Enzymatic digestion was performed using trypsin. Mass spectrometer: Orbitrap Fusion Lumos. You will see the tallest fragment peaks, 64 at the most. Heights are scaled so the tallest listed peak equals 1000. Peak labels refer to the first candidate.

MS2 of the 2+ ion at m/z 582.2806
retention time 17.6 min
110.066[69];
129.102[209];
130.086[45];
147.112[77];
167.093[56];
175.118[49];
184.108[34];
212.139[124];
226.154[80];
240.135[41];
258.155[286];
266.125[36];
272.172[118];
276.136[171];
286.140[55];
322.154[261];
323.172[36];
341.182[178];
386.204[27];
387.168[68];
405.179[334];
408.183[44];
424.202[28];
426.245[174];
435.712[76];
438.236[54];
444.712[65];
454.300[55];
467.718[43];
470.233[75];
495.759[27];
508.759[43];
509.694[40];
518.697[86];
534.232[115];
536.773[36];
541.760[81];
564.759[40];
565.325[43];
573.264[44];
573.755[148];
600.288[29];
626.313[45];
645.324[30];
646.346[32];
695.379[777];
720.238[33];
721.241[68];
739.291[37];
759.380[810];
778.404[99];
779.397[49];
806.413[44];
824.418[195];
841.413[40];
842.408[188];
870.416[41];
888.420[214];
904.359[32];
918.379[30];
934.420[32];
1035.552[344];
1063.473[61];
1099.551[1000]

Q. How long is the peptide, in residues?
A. The peptide has 9 residues.

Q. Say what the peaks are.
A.
175.118 → y1 +R
322.154 → y2 +M[+15.9949]
534.232 → y4 +PD
759.380 → y6 +PK
888.420 → y7 +E
444.712 → y7++
508.759 → y8++ +K
276.136 → b2 +M[+15.9949]K
405.179 → b3 +E
842.408 → b7
258.155 → y2-CH4SO
470.233 → y4-CH4SO
695.379 → y6-CH4SO
824.418 → y7-CH4SO
870.416 → y7-H2O
435.712 → y7-H2O++
212.139 → b2-CH4SO
341.182 → b3-CH4SO
387.168 → b3-H2O
438.236 → b4-CH4SO
778.404 → b7-CH4SO

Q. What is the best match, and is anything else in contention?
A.
1) M[+15.9949]KEPKPDM[+15.9949]R (prob. 99%)

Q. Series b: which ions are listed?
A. b2, b3 and b7.

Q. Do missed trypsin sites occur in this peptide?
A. missed=1; after K2.

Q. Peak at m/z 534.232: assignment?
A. At m/z 534.232: y4, corresponding to the last 4 residues (PDMR), charge 1+.